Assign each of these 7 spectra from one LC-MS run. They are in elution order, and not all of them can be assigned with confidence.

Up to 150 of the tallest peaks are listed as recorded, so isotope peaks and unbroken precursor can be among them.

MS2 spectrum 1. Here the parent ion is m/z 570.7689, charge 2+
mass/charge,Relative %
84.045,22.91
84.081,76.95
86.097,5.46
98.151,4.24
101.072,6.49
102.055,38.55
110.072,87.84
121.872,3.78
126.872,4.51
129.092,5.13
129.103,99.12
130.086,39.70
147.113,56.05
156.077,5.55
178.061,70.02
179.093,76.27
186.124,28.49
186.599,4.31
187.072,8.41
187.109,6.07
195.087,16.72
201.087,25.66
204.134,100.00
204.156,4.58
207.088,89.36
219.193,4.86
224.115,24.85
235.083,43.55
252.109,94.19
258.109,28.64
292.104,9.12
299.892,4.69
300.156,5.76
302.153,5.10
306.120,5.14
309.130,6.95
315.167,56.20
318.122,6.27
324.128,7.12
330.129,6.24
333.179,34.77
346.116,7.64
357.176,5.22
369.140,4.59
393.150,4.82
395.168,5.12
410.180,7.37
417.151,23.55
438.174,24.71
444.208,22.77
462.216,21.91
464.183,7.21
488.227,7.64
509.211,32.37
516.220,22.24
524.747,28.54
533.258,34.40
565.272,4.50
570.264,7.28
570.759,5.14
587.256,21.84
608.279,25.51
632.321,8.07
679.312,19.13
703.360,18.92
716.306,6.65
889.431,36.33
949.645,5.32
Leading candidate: (cam)-GHGEAVAEEGK (0.50); GH(cam)GEAVAEEGK (0.20)
Too few site-determining ions to place the modification firmly.
Precursor neutral mass: 1139.523 Da
Fragment matches (top candidate):
84.045 imm. E-18
84.081 imm. K-17
102.055 imm. E
110.072 imm. H
129.103 y1-18
130.086 y1-17
147.113 y1
186.124 y2-18
187.072 internal GE
187.109 y2-17
195.087 internal HG
201.087 internal EA
204.134 y2
224.115 a2
252.109 b2
258.109 internal GEA
300.156 internal EAV
306.120 internal HGE-18
309.130 b3
315.167 y3-18
324.128 internal HGE
330.129 internal AEE
333.179 y3
357.176 internal GEAV
395.168 internal HGEA
410.180 a4
438.174 b4
444.208 y4-18
462.216 y4
509.211 b5
533.258 y5
608.279 b6
632.321 y6
679.312 b7
703.360 y7
889.431 y9

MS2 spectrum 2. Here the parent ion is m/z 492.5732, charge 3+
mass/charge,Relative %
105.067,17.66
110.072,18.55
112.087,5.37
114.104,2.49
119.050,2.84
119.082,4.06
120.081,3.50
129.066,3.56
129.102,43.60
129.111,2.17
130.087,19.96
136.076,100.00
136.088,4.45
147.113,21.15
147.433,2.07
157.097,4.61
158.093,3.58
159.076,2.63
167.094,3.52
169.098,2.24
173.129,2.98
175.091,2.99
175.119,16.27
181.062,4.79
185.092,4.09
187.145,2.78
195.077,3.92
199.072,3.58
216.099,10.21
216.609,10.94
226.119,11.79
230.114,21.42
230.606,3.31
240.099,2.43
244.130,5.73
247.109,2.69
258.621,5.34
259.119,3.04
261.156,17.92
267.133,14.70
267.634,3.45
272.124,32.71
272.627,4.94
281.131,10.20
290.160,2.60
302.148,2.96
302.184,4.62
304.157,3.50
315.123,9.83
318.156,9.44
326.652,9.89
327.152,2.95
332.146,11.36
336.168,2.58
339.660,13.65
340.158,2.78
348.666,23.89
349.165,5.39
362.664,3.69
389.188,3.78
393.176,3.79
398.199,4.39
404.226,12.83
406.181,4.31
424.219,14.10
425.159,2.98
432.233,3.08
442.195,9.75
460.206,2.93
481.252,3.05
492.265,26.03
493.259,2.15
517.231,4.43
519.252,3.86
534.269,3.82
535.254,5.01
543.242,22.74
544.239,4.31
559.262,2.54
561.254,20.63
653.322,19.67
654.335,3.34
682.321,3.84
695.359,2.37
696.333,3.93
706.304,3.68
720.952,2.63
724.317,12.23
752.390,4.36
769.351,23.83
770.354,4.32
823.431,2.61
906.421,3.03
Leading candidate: (cam)-HHQTYVTQYNK (0.40); HH(cam)QTYVTQYNK (0.20); H(cam)HQTYVTQYNK (0.15)
Too few site-determining ions to place the modification firmly.
Precursor neutral mass: 1474.698 Da
Fragment matches (top candidate):
110.072 imm. H
129.102 y1-18
130.087 y1-17
136.076 imm. Y
147.113 y1
167.094 a1
230.114 internal QT
230.606 b3^2
244.130 y2-17
261.156 y2
272.124 b4-18^2
272.627 b4-18^2 13C
281.131 b4^2
332.146 b2
362.664 b5^2
393.176 internal QTY
424.219 y3
442.195 b3-18
460.206 b3
534.269 y4-18
535.254 y4-17
543.242 b4-18
561.254 b4
653.322 y5
706.304 b5-18
724.317 b5
752.390 y6
906.421 b7-18

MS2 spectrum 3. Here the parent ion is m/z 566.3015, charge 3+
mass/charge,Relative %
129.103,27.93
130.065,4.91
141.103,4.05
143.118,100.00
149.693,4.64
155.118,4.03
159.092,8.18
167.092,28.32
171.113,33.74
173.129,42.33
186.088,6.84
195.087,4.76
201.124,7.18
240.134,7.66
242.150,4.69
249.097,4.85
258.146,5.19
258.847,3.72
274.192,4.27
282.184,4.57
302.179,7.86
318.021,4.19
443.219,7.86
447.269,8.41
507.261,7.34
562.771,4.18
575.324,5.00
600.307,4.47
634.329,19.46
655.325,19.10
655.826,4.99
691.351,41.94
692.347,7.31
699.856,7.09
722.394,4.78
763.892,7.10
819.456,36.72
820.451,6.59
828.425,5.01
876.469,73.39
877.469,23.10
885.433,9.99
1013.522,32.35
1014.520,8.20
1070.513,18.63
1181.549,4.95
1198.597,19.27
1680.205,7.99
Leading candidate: none found
Precursor neutral mass: 1695.883 Da

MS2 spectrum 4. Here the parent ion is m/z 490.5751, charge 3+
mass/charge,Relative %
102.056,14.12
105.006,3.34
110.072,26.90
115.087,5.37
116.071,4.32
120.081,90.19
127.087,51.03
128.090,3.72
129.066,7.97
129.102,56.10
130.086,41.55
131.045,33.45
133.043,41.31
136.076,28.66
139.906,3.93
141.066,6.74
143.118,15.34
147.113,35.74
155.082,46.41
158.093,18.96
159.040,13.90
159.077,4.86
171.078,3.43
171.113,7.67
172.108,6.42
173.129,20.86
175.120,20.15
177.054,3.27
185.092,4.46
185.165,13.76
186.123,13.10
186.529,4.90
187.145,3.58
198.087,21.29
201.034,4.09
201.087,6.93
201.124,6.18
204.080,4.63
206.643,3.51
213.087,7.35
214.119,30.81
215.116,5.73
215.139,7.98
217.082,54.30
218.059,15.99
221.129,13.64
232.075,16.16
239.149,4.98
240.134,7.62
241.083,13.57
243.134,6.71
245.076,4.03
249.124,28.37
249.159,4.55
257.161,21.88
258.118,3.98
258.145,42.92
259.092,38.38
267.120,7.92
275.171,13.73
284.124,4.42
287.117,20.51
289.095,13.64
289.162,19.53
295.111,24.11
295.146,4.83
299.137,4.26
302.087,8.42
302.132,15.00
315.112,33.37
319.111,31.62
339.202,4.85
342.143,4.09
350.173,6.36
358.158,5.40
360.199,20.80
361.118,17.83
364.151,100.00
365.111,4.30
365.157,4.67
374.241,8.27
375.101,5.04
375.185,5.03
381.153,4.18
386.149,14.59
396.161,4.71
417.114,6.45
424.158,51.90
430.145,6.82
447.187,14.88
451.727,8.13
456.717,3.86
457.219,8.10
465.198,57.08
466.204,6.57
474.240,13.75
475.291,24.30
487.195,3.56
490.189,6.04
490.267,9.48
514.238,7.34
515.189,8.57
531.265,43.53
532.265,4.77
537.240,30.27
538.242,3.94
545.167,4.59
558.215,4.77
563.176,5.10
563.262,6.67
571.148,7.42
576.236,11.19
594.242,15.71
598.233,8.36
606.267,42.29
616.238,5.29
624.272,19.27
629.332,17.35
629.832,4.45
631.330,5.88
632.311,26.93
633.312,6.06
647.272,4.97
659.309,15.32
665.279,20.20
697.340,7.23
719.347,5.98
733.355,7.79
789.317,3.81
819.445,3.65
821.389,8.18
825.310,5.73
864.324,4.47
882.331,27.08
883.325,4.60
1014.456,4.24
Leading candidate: (carb)-GGHELSLTTGNAGGR (0.85)
Monoisotopic mass: 1468.7019 Da
Precursor mass error: +1.1 ppm
Precursor neutral mass: 1468.703 Da
Fragment matches:
102.056 imm. E
110.072 imm. H
158.093 y1-17
175.120 y1
215.116 y2-17
267.120 a3
289.162 y3
295.111 b3
360.199 y4
396.161 a4
424.158 b4
457.219 y5-17
474.240 y5
514.238 y6-17
531.265 y6
532.265 y6 13C
537.240 b5
538.242 b5 13C
606.267 b6-18
624.272 b6
632.311 y7
633.312 y7 13C
719.347 b7-18
733.355 y8

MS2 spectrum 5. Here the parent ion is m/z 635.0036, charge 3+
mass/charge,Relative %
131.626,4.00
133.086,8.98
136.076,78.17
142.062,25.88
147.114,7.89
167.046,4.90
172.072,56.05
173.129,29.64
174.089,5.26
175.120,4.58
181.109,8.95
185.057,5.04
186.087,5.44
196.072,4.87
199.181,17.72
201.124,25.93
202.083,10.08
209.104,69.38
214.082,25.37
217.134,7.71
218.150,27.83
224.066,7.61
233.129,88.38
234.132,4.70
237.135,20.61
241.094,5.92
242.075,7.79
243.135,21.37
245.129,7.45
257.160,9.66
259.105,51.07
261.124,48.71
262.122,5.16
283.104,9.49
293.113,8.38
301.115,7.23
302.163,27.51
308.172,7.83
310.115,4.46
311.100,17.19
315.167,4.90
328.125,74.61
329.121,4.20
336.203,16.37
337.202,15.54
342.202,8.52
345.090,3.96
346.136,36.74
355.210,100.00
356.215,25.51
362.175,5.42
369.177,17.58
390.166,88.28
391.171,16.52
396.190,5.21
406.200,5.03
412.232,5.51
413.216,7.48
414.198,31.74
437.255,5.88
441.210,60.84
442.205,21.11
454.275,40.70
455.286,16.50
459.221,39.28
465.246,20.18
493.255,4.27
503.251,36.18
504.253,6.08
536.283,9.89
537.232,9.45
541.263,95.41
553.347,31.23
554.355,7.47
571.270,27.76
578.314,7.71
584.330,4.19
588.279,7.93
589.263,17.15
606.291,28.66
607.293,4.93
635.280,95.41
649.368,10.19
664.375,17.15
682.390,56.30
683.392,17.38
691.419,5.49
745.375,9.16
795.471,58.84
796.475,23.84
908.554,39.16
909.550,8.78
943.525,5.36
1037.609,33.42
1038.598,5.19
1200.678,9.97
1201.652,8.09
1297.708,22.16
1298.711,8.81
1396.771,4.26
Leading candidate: (cam)-SNSLFPYELLEVVHAK (0.75)
Precursor neutral mass: 1901.989 Da
Fragment matches:
136.076 imm. Y
147.114 y1
174.089 internal NS-28
181.109 internal HA-28
201.124 y2-17
202.083 internal NS
209.104 internal HA
217.134 internal FP-28
218.150 y2
233.129 internal PY-28
234.132 internal PY-28 13C
237.135 internal VH
241.094 b2-18
242.075 b2-17
243.135 internal EL
245.129 internal FP
259.105 b2
261.124 internal PY
293.113 internal YE
308.172 internal VHA
315.167 internal NSL
328.125 b3-18
336.203 internal VVH
337.202 y3-18
342.202 internal LEV
346.136 b3
355.210 y3
356.215 y3 13C
390.166 internal PYE
391.171 internal PYE 13C
406.200 internal YEL
437.255 y4-17
441.210 b4-18
454.275 y4
455.286 internal LLEV
459.221 b4
465.246 internal EVVH
503.251 internal PYEL
504.253 internal PYEL 13C
553.347 y5
554.355 y5 13C
588.279 b5-18
589.263 b5-17
606.291 b5
607.293 b5 13C
649.368 y11^2
664.375 y6-18
682.390 y6
683.392 y6 13C
745.375 internal PYELLE
795.471 y7
796.475 y7 13C
908.554 y8
909.550 y8 13C
1037.609 y9
1200.678 y10
1297.708 y11
1298.711 y11 13C

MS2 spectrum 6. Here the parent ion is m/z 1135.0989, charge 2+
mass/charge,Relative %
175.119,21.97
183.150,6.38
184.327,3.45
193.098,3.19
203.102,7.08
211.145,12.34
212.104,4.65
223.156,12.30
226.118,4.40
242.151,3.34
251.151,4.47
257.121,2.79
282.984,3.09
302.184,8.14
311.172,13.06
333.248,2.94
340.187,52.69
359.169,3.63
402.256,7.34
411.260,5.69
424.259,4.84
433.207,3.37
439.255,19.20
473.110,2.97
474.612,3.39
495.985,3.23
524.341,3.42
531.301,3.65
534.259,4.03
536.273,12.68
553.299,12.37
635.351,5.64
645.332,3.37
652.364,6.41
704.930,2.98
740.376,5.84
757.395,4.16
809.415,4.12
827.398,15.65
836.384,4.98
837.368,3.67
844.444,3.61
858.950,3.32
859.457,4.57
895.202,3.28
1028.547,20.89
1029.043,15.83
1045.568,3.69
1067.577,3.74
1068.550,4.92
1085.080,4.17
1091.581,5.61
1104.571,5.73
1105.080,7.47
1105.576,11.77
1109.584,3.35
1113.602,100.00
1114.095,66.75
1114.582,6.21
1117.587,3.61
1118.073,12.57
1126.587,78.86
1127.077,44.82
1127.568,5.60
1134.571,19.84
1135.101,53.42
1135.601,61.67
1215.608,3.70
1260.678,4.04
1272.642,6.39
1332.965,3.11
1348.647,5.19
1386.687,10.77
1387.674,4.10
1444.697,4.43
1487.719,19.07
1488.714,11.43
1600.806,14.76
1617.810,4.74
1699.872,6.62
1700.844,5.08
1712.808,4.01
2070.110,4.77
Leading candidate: (carb)-GLPLEVITNGFQISPEEARR (0.85)
Monoisotopic mass: 2268.1862 Da
Precursor mass error: -1.3 ppm
Precursor neutral mass: 2268.183 Da
Fragment matches:
175.119 y1
183.150 internal LP-28
211.145 internal LP
242.151 internal QI
311.172 b3
340.187 internal PLE
402.256 y3
424.259 b4
439.255 internal PLEV
531.301 y4
553.299 b5
645.332 y11^2
652.364 b6
740.376 y6-17
757.395 y6
809.415 y14^2
827.398 y7-17
858.950 y15^2
859.457 y15^2 13C
1028.547 y18^2
1029.043 y18^2 13C
1068.550 y9-17
1085.080 y19^2
1126.587 parent-17^2
1135.101 parent^2
1135.601 parent^2 13C
1215.608 y10-17
1272.642 y11-17
1386.687 y12-17
1487.719 y13-17
1488.714 y13-17 13C
1600.806 y14-17
1617.810 y14
1699.872 y15-17

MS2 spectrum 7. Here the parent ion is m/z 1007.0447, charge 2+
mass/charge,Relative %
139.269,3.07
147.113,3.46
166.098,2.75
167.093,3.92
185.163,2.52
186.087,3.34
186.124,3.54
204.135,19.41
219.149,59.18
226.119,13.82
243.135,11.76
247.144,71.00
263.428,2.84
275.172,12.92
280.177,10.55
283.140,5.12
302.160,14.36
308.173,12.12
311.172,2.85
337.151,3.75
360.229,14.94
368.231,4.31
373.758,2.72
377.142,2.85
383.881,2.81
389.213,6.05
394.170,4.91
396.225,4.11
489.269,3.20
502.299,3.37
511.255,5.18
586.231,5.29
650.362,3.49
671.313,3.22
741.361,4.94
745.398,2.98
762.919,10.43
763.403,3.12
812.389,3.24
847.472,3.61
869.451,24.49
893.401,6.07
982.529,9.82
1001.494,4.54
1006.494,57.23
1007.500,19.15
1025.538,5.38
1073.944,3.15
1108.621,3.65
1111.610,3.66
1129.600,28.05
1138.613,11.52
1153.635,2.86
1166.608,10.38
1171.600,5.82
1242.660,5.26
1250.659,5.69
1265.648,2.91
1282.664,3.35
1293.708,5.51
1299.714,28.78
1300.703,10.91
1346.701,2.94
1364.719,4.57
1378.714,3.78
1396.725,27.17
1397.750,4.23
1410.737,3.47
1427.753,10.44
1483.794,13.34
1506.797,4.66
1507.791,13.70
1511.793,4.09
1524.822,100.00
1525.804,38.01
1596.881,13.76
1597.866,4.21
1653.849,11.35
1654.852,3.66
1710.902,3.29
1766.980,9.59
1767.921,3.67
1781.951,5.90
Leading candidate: unassigned
Precursor neutral mass: 2012.075 Da

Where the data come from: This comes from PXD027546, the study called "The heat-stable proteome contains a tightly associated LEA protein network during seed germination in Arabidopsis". Species: Arabidopsis thaliana. Recorded for this sample: strain: Col-0; genotype: wild type; extract: heat-stable protein fraction. Proteins were digested with trypsin. The fragmentation method was HCD, and the measurements were made on Q Exactive HF.